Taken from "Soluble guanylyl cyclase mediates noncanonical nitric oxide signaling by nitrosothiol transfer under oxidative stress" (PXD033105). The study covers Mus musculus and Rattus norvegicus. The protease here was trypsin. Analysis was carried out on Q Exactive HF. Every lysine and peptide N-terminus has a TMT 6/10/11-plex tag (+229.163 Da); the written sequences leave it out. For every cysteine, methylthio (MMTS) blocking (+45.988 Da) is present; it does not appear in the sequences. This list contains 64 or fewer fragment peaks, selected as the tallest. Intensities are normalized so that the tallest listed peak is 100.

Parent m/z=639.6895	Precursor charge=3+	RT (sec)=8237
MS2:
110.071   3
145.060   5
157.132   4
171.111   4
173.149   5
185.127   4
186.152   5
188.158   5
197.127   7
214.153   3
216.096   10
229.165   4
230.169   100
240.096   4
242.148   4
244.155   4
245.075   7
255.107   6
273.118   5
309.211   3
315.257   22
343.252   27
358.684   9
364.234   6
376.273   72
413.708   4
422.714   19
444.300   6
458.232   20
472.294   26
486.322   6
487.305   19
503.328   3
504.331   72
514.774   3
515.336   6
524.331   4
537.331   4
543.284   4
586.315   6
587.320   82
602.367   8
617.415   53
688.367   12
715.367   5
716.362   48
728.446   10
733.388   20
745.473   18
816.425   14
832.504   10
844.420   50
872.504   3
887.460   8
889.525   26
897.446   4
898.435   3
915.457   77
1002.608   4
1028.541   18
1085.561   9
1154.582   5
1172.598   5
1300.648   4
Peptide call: IEDEQALGSQLQK - very high
Modifications: only the fixed ones
Precursor mass error: -8.0 ppm
Order not shown by the fragments: none
What each peak is: 145.060: int(GS); 157.132: int(AL-CO); 171.111: int(LG); 185.127: int(AL); 214.153: int(QL-CO); 216.096: int(SQ); 230.169: cleaved tag; 242.148: int(QL); 244.155: y2-NH3^2; 245.075: int(ED); 255.107: int(GSQ-H2O); 273.118: int(GSQ); 309.211: y3^2; 315.257: a1; 343.252: b1; 376.273: y1; 444.300: a2; 472.294: b2; 486.322: y2-H2O; 487.305: y2-NH3; 504.331: y2; 537.331: y8^2; 587.320: b3; 617.415: y3; 688.367: a4; 716.362: b4; 728.446: y4-NH3; 745.473: y4; 816.425: a5; 832.504: y5; 844.420: b5; 872.504: y6-NH3; 887.460: a6; 889.525: y6; 897.446: b6-H2O; 898.435: b6-NH3; 915.457: b6; 1002.608: y7; 1028.541: b7; 1085.561: b8; 1154.582: b9-H2O; 1172.598: b9; 1300.648: b10